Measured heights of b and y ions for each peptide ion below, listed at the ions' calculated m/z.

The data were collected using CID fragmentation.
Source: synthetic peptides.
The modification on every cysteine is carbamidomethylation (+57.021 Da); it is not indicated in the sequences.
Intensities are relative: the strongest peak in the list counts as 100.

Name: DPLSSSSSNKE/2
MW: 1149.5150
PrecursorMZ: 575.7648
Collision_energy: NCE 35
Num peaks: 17
326.17 22 b3
413.20 28 b4
469.72 11 y9^2
477.23 50 y4
500.24 11 b5
502.24 22 b10^2
518.25 28 y10^2
564.26 100 y5
587.27 22 b6
651.29 33 y6
674.30 6 b7
738.33 50 y7
761.33 17 b8
825.36 72 y8
875.37 11 b9
938.44 11 y9
1003.47 28 b10

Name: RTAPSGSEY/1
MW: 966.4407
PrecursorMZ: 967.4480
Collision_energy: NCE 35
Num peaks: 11
311.12 2 y2
329.19 6 b3
426.25 2 b4
513.28 7 b5
542.21 4 y5
570.30 6 b6
639.26 39 y6
657.33 11 b7
710.30 14 y7
786.37 100 b8
811.35 4 y8

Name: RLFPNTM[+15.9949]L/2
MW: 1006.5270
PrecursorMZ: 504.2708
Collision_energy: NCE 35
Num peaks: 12
270.19 5 b2
279.14 6 y2
365.21 6 b6^2
380.18 8 y3
417.26 26 b3
438.72 11 b7^2
494.23 100 y4
591.28 22 y5
628.36 3 b5
729.40 13 b6
738.35 6 y6
876.44 4 b7

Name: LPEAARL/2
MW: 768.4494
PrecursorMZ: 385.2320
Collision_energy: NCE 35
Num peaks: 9
211.14 5 b2
288.20 2 y2
319.68 3 b6^2
328.69 100 y6^2
340.19 3 b3
359.24 3 y3
430.28 7 y4
559.32 18 y5
656.37 7 y6

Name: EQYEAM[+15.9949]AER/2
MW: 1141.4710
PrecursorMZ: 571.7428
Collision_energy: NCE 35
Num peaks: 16
175.12 12 y1
258.11 7 b2
304.16 19 y2
375.20 66 y3
421.17 2 b3
443.19 50 y7^2
507.22 1 y8^2
522.23 54 y4
550.21 3 b4
593.27 100 y5
621.25 1 b5
722.31 48 y6
768.29 1 b6
839.32 1 b7
885.38 40 y7
968.37 2 b8

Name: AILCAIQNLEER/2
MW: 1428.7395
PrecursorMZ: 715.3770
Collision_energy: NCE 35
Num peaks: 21
298.21 6 b3
304.16 16 y2
433.20 35 y3
458.24 10 b4
529.28 24 b5
546.29 16 y4
566.77 38 y9^2
623.32 100 y10^2
642.36 41 b6
660.33 55 y5
679.86 2 y11^2
770.42 28 b7
788.39 69 y6
884.47 10 b8
901.47 40 y7
972.51 40 y8
997.55 24 b9
1126.59 13 b10
1132.54 30 y9
1245.63 7 y10
1255.64 9 b11

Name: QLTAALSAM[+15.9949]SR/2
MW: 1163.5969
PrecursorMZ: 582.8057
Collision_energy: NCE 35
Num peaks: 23
175.12 2 y1
242.15 3 b2
262.15 7 y2
340.67 1 y6^2
343.20 6 b3
376.19 2 y7^2
409.19 20 y3
411.71 2 y8^2
414.23 13 b4
462.23 9 y9^2
480.22 86 y4
485.27 19 b5
518.78 5 y10^2
567.26 100 y5
598.36 28 b6
680.34 46 y6
685.39 44 b7
751.38 42 y7
756.43 10 b8
822.41 19 y8
903.46 7 b9
923.46 10 y9
990.49 3 b10

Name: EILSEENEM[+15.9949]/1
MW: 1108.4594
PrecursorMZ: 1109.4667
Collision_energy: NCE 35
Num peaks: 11
356.22 4 b3
409.14 21 y3
443.25 5 b4
538.18 22 y4
572.29 17 b5
667.22 25 y5
701.34 30 b6
754.26 63 y6
815.38 26 b7
867.34 77 y7
944.42 100 b8

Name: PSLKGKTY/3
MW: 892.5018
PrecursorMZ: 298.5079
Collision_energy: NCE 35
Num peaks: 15
182.08 12 y1
185.09 11 b2
213.64 10 b4^2
234.63 9 y4^2
242.15 2 b5^2
283.13 88 y2
298.18 1 b3
306.20 24 b6^2
355.22 15 y6^2
356.72 22 b7^2
398.73 100 y7^2
411.22 1 y3
426.27 4 b4
468.25 23 y4
596.34 1 y5

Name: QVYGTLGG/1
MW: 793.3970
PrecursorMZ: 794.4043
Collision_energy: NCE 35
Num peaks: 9
347.19 11 y4
391.20 10 b3
404.21 6 y5
448.22 4 b4
549.27 31 b5
567.28 91 y6
662.35 100 b6
666.35 4 y7
719.37 37 b7

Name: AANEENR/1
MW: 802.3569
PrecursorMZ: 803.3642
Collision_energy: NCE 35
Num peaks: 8
289.16 100 y2
386.17 13 b4
418.20 87 y3
515.21 19 b5
547.25 26 y4
629.25 11 b6
661.29 16 y5
732.33 9 y6

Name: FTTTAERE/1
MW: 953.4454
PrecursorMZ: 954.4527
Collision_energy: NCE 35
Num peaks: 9
304.16 17 y2
433.20 6 y3
451.22 3 b4
504.24 14 y4
522.26 4 b5
605.29 7 y5
651.30 6 b6
706.34 10 y6
807.38 100 y7